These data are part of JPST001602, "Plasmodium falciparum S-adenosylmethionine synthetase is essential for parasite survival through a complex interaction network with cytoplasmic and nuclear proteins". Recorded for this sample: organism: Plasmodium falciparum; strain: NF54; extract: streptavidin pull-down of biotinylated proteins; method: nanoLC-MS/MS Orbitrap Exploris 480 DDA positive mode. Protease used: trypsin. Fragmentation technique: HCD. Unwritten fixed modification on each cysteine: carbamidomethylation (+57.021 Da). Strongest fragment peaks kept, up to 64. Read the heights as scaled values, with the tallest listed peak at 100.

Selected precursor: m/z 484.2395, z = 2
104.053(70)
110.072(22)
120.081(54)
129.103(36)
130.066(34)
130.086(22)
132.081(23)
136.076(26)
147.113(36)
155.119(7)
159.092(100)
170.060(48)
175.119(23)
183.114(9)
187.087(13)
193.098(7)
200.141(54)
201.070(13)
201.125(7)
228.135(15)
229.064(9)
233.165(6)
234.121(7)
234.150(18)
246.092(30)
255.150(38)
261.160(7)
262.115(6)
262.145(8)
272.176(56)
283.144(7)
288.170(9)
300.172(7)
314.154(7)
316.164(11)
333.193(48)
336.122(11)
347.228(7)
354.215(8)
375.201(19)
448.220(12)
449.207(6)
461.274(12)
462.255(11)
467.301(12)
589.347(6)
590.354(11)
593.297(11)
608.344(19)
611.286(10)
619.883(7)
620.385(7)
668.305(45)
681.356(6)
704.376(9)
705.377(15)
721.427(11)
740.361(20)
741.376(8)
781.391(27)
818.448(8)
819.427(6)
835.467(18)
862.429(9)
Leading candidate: WLGYDWK - confident, 99%
Theoretical neutral mass: 966.4600 Da | Mass error: +4.6 ppm
Explained peaks: y1-H2O (129.103); y1-NH3 (130.086); immonium Y (136.076); y1 (147.113); immonium W (159.092); a2 (272.176); b2 (300.172); y2-NH3 (316.164); y2 (333.193); int(GYD) (336.122); y3 (448.220); int(LGYD) (449.207); y4 (611.286); y5 (668.305); y6 (781.391)
Likely also present: MNLFNISK (2+), giving b2 (246.092); y3 (347.228); y4 (461.274); y5 (608.344); y6 (721.427); y7 (835.467)